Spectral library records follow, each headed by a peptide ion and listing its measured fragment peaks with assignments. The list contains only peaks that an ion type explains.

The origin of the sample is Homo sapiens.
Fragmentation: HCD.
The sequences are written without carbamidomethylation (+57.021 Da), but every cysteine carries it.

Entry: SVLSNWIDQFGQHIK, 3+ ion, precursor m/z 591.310
- 129.102 <6992> [y1-H2O]
- 130.087 <948> [y1-NH3]
- 147.112 <1549> [y1]
- 159.092 <2815> [immonium W]
- 159.113 <10000> [a2]
- 187.108 <2900> [b2]
- 260.198 <823> [y2]
- 388.162 <803> [internal SNW]
- 397.257 <790> [y3]
- 501.247 <730> [internal LSNW]
- 582.338 <1344> [y5]
- 712.371 <593> [y6-NH3]
- 729.398 <1034> [y6]
- 840.440 <586> [y7-NH3]
- 857.472 <1077> [y7]
- 972.489 <3801> [y8]
- 1067.545 <1151> [y9-H2O]
- 1085.568 <2045> [y9]
Confidence: 0.99

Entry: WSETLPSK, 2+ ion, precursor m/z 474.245
- 129.102 <1008> [y1-H2O]
- 130.086 <681> [y1-NH3]
- 147.113 <1334> [y1]
- 157.097 <177> [internal PS-CO]
- 159.092 <6729> [immonium W]
- 185.092 <593> [internal PS]
- 216.134 <541> [y2-H2O]
- 217.082 <346> [internal SE]
- 234.145 <1873> [y2]
- 246.124 <393> [a2]
- 274.121 <305> [b2]
- 300.119 <803> [internal SET-H2O]
- 313.187 <1027> [y3-H2O]
- 318.129 <662> [internal SET]
- 331.198 <10000> [y3]
- 385.151 <173> [b3-H2O]
- 444.281 <938> [y4]
- 465.734 <587> [parent-NH3^2]
- 545.330 <1492> [y5]
- 656.360 <778> [y6-H2O]
- 674.373 <1718> [y6]
- 743.392 <419> [y7-H2O]
- 761.404 <3882> [y7]
Confidence: 0.99

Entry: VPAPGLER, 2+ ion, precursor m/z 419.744
- 141.103 <1776> [internal PA-CO]
- 155.081 <167> [internal PG]
- 169.098 <2578> [internal PA]
- 169.134 <1304> [a2]
- 175.120 <1458> [y1]
- 197.129 <1742> [b2]
- 268.166 <734> [b3]
- 286.164 <4990> [y5^2]
- 321.683 <115> [y6^2]
- 370.210 <2812> [y7^2]
- 417.250 <107> [y3]
- 474.266 <1196> [y4]
- 554.299 <163> [y5-NH3]
- 571.322 <10000> [y5]
- 624.344 <131> [y6-H2O]
- 642.359 <3860> [y6]
- 739.412 <2177> [y7]
Confidence: 0.99

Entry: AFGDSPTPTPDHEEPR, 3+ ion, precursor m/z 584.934
- 120.081 <8666> [immonium F]
- 171.113 <1468> [internal PT-CO]
- 175.119 <1005> [y1]
- 181.097 <292> [internal PT-H2O]
- 191.118 <10000> [a2]
- 199.108 <1945> [internal PT]
- 205.097 <354> [internal FG]
- 219.113 <3510> [b2]
- 260.088 <483> [internal GDS]
- 272.172 <4695> [y2]
- 276.134 <310> [b3]
- 286.140 <278> [internal SPT]
- 320.124 <474> [internal FGD]
- 391.160 <324> [b4]
- 401.215 <414> [y3]
- 440.201 <2975> [y7^2]
- 478.195 <329> [b5]
- 490.725 <332> [y8^2]
- 539.252 <4059> [y9^2]
- 589.773 <872> [y10^2]
- 629.296 <1213> [y11-H2O^2]
- 638.304 <2137> [y11^2]
- 667.316 <1980> [y5]
- 672.811 <802> [y12-H2O^2]
- 681.817 <2727> [y12^2]
- 739.334 <362> [y13^2]
- 739.834 <383> [y13^2 M+1]
- 758.838 <849> [y14-H2O^2]
- 759.337 <1026> [y14-H2O^2 M+1]
- 767.845 <3770> [y14^2]
- 879.395 <3992> [y7]
- 1059.494 <297> [y9-H2O]
- 1077.496 <4804> [y9]
- 1178.553 <767> [y10]
Confidence: 0.99

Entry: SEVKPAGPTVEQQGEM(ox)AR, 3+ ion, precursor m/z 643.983
- 101.071 <3484> [immonium Q]
- 102.055 <4252> [immonium E]
- 112.087 <1571> [immonium R-NH3]
- 129.066 <2281> [internal AG]
- 173.128 <2312> [internal TV-CO]
- 175.119 <6969> [y1]
- 189.087 <5190> [a2]
- 199.072 <1699> [b2-H2O]
- 201.123 <1955> [internal TV]
- 217.082 <10000> [b2]
- 228.170 <1422> [internal VK]
- 246.155 <1610> [y2]
- 316.149 <1591> [b3]
- 329.192 <5139> [y3-CH4SO]
- 393.190 <1581> [y3]
- 409.182 <1648> [y7-H2O^2]
- 425.228 <3139> [b9-H2O^2]
- 474.759 <1378> [b10-H2O^2]
- 515.256 <4591> [y5-CH4SO]
- 522.233 <1378> [y4]
- 579.256 <8676> [y5]
- 612.308 <1438> [b12^2]
- 669.355 <1699> [b7]
- 707.315 <4709> [y6]
- 735.334 <1655> [y14-NH3^2]
- 771.375 <3206> [y7-CH4SO]
- 818.344 <1966> [y7-NH3]
- 835.375 <3752> [y7]
- 849.448 <4140> [b9-H2O]
- 867.448 <3963> [b9]
- 900.415 <1960> [y8-CH4SO]
- 964.418 <2945> [y8]
- 1095.552 <1550> [b11]
Confidence: 0.99